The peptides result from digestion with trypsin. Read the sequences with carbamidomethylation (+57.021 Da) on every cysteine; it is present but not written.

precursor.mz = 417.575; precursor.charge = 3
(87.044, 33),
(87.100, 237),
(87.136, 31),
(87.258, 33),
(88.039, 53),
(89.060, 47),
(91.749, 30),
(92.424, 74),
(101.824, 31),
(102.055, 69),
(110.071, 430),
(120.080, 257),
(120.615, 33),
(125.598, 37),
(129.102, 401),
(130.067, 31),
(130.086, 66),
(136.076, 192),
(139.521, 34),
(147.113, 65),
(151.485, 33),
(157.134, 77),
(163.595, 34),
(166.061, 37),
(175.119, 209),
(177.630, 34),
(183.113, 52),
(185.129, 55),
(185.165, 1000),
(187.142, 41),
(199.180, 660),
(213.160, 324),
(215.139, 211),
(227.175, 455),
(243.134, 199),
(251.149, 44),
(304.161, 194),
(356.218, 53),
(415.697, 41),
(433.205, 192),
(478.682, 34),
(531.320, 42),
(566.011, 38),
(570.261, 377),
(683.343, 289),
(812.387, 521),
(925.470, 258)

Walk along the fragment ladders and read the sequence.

Neutral mass 1249.703 Da (precursor m/z 417.575, 3+).

From a start of water plus a proton (19.018), the y ions read from the C-terminal end:
y1 175.119: +156.101 = R
y2 304.161: +129.042 = E
y3 433.205: +129.044 = E
y4 570.261: +137.056 = H
y5 683.343: +113.082 = L/I
y6 812.387: +129.044 = E
y7 925.470: +113.083 = L/I
Intact peptide (MH+) less the final y ion: 325.24 = a stretch of undetermined residues

That gives (325.24 Da)LELHEER; these steps do not settle the rest. Read L as L or I.

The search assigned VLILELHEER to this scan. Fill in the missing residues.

Gap 325.24 -> VLI (325.237)
Total: 1249.703 Da calculated, 1249.703 Da from the precursor.

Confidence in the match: 0.99
Fragment matches: y1 +R (175.119); y2 +E (304.161); y3 +E (433.205); y4 +H (570.261); y5 +L (683.343); y6 +E (812.387); y7 +L (925.470); b2 +VL (213.160); a2 (185.165); LI-CO internal (199.180); LE-CO internal (215.139); LI internal (227.175); LE internal (243.134); LH internal (251.149); ILE internal (356.218); imm. E (102.055); imm. H (110.071)